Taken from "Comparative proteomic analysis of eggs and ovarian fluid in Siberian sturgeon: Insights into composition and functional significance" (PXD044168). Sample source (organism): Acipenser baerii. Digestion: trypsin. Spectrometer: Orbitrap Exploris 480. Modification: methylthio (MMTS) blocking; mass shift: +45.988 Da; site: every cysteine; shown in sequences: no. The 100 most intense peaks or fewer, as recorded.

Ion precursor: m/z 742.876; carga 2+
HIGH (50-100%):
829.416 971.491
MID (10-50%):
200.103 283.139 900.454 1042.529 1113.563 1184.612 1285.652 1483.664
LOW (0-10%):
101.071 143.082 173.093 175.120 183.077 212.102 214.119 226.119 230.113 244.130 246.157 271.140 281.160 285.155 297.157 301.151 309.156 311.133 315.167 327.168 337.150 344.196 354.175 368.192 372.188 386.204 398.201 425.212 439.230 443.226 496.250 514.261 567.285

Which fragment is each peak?
175.120 is y1 +R, 246.157 is y2 +A, 829.416 is y8, 900.454 is y9 +A, 971.491 is y10 +A, 1042.529 is y11 +A, 1113.563 is y12 +A, 1184.612 is y13 +A, 1285.652 is y14 +T, 200.103 is b2 +AQ, 301.151 is b3 +T, 372.188 is b4 +A, 443.226 is b5 +A, 514.261 is b6 +A, 183.077 is b2-NH3, 283.139 is b3-H2O, 354.175 is b4-H2O, 425.212 is b5-H2O, 496.250 is b6-H2O, 567.285 is b7-H2O, 344.196 is a4, 143.082 is internal AA, 173.093 is internal TA, 212.102 is internal QT-H2O, 214.119 is internal AAA, 226.119 is internal TAA-H2O, 230.113 is internal QT, 244.130 is internal TAA, 285.155 is internal AAAA, 315.167 is internal TAAA, 327.168 is internal APAS, 101.071 is immonium Q

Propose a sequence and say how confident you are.
AQTAAAAAPASQAEAR - very high, 99%

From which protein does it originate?
Succinate dehydrogenase [ubiquinone] iron-sulfur subunit, mitochondrial (sdhb, A0AAD8CTH6, Acipenser oxyrinchus), residues 29 to 44.